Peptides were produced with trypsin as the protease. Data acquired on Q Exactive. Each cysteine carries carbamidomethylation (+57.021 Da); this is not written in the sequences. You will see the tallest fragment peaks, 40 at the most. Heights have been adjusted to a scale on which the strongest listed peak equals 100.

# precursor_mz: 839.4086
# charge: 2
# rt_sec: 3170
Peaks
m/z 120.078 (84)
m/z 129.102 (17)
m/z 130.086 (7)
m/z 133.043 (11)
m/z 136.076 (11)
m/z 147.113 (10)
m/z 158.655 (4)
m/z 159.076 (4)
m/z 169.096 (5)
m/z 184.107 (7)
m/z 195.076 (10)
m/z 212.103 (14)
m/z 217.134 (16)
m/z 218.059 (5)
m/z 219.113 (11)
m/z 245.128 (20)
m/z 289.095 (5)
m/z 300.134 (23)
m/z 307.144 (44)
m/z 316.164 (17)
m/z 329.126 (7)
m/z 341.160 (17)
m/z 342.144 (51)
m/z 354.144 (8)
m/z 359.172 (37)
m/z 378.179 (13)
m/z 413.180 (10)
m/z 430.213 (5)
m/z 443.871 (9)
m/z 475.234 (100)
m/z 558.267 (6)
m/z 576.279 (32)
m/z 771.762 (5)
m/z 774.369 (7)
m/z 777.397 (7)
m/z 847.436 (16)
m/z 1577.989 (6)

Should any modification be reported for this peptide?
None.

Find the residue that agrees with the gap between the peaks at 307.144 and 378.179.
Taking the difference yields 71.035, in agreement with alanine (A), residue mass 71.037.

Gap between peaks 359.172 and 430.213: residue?
With a residue mass of 71.037, alanine (A) matches the gap of 71.041.

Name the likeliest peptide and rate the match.
NPFAAGCIASITPACK
Probability correct: 99%

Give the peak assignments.
147.113 y1 +K; 307.144 y2 +C; 378.179 y3 +A; 475.234 y4 +P; 576.279 y5 +T; 847.436 y8 +ASI; 212.103 b2 +NP; 359.172 b3 +F; 430.213 b4 +A; 558.267 b6 +AG; 129.102 y1-H2O; 130.086 y1-NH3; 195.076 b2-NH3; 341.160 b3-H2O; 342.144 b3-NH3; 413.180 b4-NH3; 184.107 a2; 159.076 int(AS); 169.096 int(PA); 217.134 int(PF-CO); 218.059 int(GC); 219.113 int(FA); 245.128 int(PF); 289.095 int(AGC); 316.164 int(PFA); 329.126 int(PAC); 133.043 Imm-C(cam)

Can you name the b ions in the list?
b2, b3, b4 and b6.